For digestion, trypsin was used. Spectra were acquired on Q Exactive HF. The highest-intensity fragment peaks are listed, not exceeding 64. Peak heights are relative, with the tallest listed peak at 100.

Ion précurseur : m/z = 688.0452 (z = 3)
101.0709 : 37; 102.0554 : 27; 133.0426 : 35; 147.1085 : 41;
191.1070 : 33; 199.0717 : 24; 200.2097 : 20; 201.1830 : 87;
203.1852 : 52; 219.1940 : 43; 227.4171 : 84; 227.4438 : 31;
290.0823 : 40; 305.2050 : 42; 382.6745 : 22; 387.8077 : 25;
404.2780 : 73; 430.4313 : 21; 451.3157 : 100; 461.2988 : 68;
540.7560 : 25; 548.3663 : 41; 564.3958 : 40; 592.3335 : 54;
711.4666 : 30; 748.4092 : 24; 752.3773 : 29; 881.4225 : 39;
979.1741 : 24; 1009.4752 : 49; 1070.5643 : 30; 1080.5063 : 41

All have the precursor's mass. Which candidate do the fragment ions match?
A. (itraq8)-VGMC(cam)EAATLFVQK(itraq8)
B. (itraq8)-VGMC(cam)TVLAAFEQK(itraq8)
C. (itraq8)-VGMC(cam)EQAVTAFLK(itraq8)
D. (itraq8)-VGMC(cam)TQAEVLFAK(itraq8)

Best fit: C

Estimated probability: 99%
Peak assignments: 101.0709 [imm(Q)], 102.0554 [imm(E)], 133.0426 [imm(C(cam))], 404.2780 [b1], 451.3157 [y1], 461.2988 [b2], 564.3958 [y2], 592.3335 [b3], 711.4666 [y3], 752.3773 [b4], 881.4225 [b5], 1009.4752 [b6], 1080.5063 [b7]